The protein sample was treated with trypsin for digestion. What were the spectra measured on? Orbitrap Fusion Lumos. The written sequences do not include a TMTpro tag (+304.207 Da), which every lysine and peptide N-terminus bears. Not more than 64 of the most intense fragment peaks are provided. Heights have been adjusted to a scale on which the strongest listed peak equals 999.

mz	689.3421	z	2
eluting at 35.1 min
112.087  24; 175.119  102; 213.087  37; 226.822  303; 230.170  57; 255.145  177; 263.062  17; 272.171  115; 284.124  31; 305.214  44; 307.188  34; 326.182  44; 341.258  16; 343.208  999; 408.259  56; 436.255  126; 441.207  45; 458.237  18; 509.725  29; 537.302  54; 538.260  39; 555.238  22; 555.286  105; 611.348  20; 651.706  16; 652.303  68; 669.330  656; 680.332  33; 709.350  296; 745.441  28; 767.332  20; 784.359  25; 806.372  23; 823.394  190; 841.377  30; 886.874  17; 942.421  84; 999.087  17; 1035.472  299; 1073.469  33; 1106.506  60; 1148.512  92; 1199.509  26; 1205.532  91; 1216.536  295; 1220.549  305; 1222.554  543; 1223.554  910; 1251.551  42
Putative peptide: MTGDNPDAPR
Estimated probability: 99%
Modified residues: only the fixed ones; Chemical formula: C50[13C]7H93N15[15N]2O20S; Theoretical neutral mass: 1376.6679 Da; Precursor mass error: +1.3 ppm; Bonds covered: 9 of 9; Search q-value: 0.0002; Precursor neutral mass: 1376.670 Da; Residues the ladder does not order: none
Peak labels: 343.208 [y3]; 669.330 [y6]; 1035.472 [b7]; 709.350 [b4]; 823.394 [b5]; 255.145 [y2-NH3]; 436.255 [b1]; 272.171 [y2]; 555.286 [y5]; 175.119 [y1]; 942.421 [y9]; 652.303 [y6-NH3]; 1106.506 [b8]; 408.259 [a1]; 537.302 [b2]; 441.207 [y4-NH3]; 326.182 [y3-NH3]; 305.214 [whole tag]; 538.260 [y5-NH3]; 213.087 [PD internal]; 680.332 [parent-H2O++]; 284.124 [PDA internal]; 841.377 [y8]; 784.359 [y7]; 112.087 [imm(R-NH3)]; 806.372 [b5-NH3]; 767.332 [y7-NH3]; 458.237 [y4]